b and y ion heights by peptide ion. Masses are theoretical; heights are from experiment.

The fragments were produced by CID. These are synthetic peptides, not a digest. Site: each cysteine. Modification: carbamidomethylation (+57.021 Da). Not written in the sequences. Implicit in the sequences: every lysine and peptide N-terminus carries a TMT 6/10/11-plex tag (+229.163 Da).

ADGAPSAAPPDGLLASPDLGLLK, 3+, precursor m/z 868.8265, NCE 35
301.21 20 b_1
376.28 300 y_1
416.23 80 b_2
473.26 190 b_3
489.36 250 y_2
492.82 150 y_7 2+
544.29 320 b_4
571.85 40 y_9 2+
602.44 110 y_3
628.39 30 y_10 2+
641.35 50 b_5
659.47 270 y_4
684.94 20 y_11 2+
713.45 40 y_12 2+
728.38 80 b_6
770.96 60 y_13 2+
772.55 130 y_5
799.41 529 b_7
819.49 100 y_14 2+
870.45 60 b_8
887.58 110 y_6
903.53 60 y_16 2+
939.05 40 y_17 2+
984.63 999 y_7
1031.09 40 y_19 2+
1064.56 20 b_10
1066.61 70 y_20 2+
1071.66 579 y_8
1095.12 20 y_21 2+
1142.70 270 y_9
1152.64 30 y_22 2+
1179.58 80 b_11
1236.61 20 b_12
1255.78 90 y_10
1349.69 70 b_13
1462.77 60 b_14
1533.81 80 b_15
1620.84 110 b_16

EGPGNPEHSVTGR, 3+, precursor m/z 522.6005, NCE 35
175.12 40 y_1
232.14 20 y_2
328.68 420 y_6 2+
333.19 100 y_3
359.21 60 b_1
393.20 20 y_7 2+
416.23 130 b_2
432.26 280 y_4
441.73 599 y_8 2+
524.26 30 b_8 2+
567.77 110 b_9 2+
570.31 130 b_4
575.78 20 y_11 2+
604.29 50 y_12 2+
617.31 30 b_10 2+
656.35 729 y_6
667.83 50 b_11 2+
684.35 999 b_5
696.34 50 b_12 2+
785.39 60 y_7
882.44 90 y_8
910.45 300 b_7

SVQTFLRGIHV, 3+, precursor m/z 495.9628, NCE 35
255.15 50 y_2
416.27 30 b_2
421.26 10 y_7 2+
425.25 20 y_4
471.78 20 y_8 2+
531.32 50 b_7 2+
544.33 30 b_3
559.83 130 b_8 2+
581.35 20 y_5
616.37 999 b_9 2+
645.38 40 b_4
684.90 549 b_10 2+
694.44 120 y_6
792.45 10 b_5
841.50 20 y_7

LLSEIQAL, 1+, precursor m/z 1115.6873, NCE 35
343.25 171 b_1
456.34 257 b_2
543.37 200 b_3
660.36 257 y_6
672.41 999 b_4
773.44 143 y_7
785.50 742 b_5
913.56 714 b_6
984.59 571 b_7